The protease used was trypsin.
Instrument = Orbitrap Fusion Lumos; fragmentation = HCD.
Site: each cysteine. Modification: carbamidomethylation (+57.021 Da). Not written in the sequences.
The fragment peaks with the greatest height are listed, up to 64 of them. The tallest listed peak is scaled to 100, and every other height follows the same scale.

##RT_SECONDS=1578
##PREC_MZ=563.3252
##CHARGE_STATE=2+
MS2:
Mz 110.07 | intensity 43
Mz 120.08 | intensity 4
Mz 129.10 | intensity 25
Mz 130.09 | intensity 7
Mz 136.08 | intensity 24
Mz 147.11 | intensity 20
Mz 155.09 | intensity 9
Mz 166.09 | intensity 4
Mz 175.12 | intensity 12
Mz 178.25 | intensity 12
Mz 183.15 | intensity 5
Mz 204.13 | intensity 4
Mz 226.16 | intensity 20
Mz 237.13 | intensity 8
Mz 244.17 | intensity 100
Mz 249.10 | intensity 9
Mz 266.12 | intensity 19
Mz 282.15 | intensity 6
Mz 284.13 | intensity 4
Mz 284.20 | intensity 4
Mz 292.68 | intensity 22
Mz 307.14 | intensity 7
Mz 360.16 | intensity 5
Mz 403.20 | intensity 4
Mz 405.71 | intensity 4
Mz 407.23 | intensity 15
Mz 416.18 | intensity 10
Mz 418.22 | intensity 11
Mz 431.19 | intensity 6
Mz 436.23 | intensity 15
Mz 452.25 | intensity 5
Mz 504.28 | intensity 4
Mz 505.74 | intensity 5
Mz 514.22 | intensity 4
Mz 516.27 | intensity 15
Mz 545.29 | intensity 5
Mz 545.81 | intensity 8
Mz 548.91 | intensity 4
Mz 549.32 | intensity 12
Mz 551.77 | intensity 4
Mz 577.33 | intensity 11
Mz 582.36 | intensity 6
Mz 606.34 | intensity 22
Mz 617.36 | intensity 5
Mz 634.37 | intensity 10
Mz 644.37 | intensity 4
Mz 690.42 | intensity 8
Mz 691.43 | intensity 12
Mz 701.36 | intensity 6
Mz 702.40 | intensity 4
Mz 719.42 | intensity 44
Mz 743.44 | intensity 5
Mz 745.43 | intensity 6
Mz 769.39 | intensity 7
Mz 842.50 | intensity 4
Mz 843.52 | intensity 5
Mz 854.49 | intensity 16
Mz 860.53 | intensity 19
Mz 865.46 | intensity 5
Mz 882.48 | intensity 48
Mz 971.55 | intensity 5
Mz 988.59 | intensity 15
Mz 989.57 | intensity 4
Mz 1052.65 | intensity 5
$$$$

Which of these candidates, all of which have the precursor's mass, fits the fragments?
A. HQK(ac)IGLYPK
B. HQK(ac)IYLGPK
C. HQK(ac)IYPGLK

Which one? A, HQK(ac)IGLYPK.

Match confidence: very likely
Ion assignments: 110.07 (imm H), 129.10 (y1-H2O), 130.09 (y1-NH3), 136.08 (imm Y), 147.11 (y1), 226.16 (y2-H2O), 244.17 (y2), 249.10 (b2-NH3), 266.12 (b2), 284.20 (internal-K(ac)I), 407.23 (y3), 418.22 (b3-H2O), 436.23 (b3), 549.32 (b4), 577.33 (y5), 606.34 (b5), 690.42 (y6), 691.43 (a6), 702.40 (b6-NH3), 719.42 (b6), 854.49 (a7), 860.53 (y7), 865.46 (b7-NH3), 882.48 (b7), 971.55 (y8-NH3), 988.59 (y8)